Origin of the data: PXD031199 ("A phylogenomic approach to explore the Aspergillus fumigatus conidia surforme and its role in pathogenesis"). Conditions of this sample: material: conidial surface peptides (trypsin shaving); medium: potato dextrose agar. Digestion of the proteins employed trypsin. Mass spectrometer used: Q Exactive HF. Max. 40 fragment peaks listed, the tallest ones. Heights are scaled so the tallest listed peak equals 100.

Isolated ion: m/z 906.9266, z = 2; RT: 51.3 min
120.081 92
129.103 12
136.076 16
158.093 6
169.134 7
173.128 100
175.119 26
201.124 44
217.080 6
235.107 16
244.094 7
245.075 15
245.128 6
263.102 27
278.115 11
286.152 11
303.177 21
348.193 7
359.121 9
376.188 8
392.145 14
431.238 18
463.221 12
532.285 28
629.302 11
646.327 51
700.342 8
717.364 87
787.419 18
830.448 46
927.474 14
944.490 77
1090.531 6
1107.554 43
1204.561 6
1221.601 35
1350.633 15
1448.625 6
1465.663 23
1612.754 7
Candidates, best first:
#1 SLFDENYNLANTQQR (very high, 99%)
Theoretical neutral mass: 1811.8438 Da
Backbone bonds with an ion: 13 of 14
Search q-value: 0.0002
Order not fixed by the main ion series: S1-L2
Marked peaks:
ion	m/z
Imm-F	120.081
Imm-Y	136.076
y(1)-NH3	158.093
a(2)	173.128
y(1)	175.119
b(2)	201.124
DE-CO internal	217.080
FD-CO internal	235.107
EN internal	244.094
DE internal	245.075
FD internal	263.102
NY internal	278.115
y(2)-NH3	286.152
y(2)	303.177
b(3)	348.193
DEN internal	359.121
LFD internal	376.188
FDE internal	392.145
y(3)	431.238
b(4)	463.221
y(4)	532.285
y(5)-NH3	629.302
y(5)	646.327
y(6)-NH3	700.342
y(6)	717.364
y(7)	830.448
y(8)-NH3	927.474
y(8)	944.490
y(9)-NH3	1090.531
y(9)	1107.554
y(10)-NH3	1204.561
y(10)	1221.601
y(11)	1350.633
y(12)	1465.663